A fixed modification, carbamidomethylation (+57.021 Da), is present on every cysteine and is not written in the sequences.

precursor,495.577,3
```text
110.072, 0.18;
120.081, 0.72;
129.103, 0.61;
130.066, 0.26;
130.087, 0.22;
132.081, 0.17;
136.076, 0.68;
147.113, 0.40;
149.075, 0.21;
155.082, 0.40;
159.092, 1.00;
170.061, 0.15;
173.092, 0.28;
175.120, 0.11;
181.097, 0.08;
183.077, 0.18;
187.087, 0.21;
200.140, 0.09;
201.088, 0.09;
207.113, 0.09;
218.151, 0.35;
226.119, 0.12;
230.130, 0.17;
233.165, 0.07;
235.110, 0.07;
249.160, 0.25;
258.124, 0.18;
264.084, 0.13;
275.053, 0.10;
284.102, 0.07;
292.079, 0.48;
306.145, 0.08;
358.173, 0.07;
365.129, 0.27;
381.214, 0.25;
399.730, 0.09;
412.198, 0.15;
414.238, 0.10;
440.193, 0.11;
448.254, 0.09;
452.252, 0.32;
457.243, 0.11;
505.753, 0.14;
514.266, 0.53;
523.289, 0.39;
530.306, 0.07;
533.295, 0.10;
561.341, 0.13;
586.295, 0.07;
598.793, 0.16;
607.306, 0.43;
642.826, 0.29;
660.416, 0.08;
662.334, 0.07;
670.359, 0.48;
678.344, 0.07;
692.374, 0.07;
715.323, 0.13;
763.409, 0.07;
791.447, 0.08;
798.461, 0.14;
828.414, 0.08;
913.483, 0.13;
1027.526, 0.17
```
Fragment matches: immonium F 120.08, y1-H2O 129.10, y1-NH3 130.09, immonium Y 136.08, y1 147.11, immonium W 159.09, a2 173.09, b2-H2O 183.08, y2-H2O 200.14, b2 201.09, AY-CO internal 207.11, y2 218.15, AW-CO internal 230.13, AY internal 235.11, AW internal 258.12, AAY internal 306.15, NDK internal 358.17, y3 381.21, y7 2+ 399.73, b4-H2O 440.19, y4 452.25, y8 2+ 457.24, y9-NH3 2+ 505.75, y9 2+ 514.27, y5 523.29, y10-NH3 2+ 598.79, y10 2+ 607.31, y11 2+ 642.83, y6 670.36, y12 2+ 678.34, y7 798.46, y8 913.48, y9 1027.53
Assignment: EAAWNDKFAAYAK
Certainty: confident
Molecular formula: C69H97N17O20; Explained intensity: 67%; Bonds covered: 12 of 12; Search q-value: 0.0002; Observed mass: 1483.709 Da

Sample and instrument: Proteolysis: trypsin. Spectra were recorded on Orbitrap Fusion Lumos using HCD fragmentation.